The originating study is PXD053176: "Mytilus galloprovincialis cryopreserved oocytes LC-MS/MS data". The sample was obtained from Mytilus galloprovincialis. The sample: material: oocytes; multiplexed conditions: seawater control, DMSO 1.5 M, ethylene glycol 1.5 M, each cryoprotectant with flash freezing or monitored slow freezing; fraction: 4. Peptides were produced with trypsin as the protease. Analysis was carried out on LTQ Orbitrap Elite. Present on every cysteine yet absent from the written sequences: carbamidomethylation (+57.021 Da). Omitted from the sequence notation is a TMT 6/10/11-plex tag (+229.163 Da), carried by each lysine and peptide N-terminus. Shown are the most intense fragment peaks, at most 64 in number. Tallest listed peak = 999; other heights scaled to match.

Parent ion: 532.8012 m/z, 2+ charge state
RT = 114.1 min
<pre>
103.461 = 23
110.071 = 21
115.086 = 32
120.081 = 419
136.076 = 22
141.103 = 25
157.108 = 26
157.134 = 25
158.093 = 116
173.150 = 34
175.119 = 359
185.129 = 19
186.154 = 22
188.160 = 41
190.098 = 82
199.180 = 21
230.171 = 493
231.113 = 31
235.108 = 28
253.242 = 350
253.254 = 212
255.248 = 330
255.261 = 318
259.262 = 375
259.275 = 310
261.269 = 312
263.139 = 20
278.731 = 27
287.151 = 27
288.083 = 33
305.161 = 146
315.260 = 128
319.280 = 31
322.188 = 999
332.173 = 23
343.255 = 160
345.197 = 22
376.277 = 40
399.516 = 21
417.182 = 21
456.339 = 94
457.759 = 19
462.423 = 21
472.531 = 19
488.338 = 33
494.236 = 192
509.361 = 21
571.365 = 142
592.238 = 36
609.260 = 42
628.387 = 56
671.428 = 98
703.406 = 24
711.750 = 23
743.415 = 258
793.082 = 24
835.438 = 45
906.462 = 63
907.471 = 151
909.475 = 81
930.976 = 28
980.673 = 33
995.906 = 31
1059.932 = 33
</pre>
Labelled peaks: 175.119: y1 +R, 322.188: y2 +F, 494.236: y4 +GD, 609.260: y5 +D, 343.255: b1 +L, 456.339: b2 +L, 571.365: b3 +D, 628.387: b4 +G, 743.415: b5 +D, 157.108: y1-H2O, 158.093: y1-NH3, 305.161: y2-NH3, 592.238: y5-NH3, 315.260: a1, 288.083: internal-DGD, 120.081: immonium F, 230.171: intact tag
Peptide call: LLDGDFR [99%]
Chemical formula: C45[13C]4H78N11[15N]O14 | Calculated mass: 1063.5865 Da | Precursor mass error: +1.3 ppm | Explained intensity: 51% | Bond coverage: 6 of 6 | Order taken from the database: none